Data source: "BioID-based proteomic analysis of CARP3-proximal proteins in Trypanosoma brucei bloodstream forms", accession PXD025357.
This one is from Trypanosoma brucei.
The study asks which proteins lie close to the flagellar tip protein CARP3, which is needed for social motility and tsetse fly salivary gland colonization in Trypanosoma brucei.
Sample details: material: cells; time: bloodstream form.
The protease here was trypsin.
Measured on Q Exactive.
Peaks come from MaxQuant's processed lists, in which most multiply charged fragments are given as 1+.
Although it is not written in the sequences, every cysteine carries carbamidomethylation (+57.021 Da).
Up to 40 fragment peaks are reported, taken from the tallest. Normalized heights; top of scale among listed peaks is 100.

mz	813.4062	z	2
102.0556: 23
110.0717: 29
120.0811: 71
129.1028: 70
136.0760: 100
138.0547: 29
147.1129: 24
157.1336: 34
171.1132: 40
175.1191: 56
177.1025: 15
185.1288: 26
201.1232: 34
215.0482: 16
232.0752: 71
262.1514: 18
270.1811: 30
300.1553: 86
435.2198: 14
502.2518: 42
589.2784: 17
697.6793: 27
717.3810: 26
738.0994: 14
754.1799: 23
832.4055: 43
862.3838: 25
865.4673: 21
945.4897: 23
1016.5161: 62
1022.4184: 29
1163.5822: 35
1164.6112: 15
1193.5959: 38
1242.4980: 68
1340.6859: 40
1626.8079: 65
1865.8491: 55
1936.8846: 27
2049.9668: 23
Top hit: ALDYFAIDKSPEEK (99%)
Mods: none | Formula: C74H112N16O25 | Theoretical neutral mass: 1624.7985 Da | Share of listed intensity explained: 39% | Bond coverage: 8 of 13 | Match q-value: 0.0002 | Protein match: Elongation factor TU, putative (Tb10.389.0070, Q388R1) | Location: 56-69 | Measured neutral mass: 1624.798 Da | Order not fixed by the main ion series: A1-L2, Y4-A6, P11-E13
Matched peaks: immonium E (102.0556); immonium F (120.0811); y1-18 (129.1028); immonium Y (136.0760); y1 (147.1129); a2 (157.1336); b2 (185.1288); b3 (300.1553); y4 (502.2518); y5 (589.2784); y6 (717.3810); y7 (832.4055); y8 (945.4897)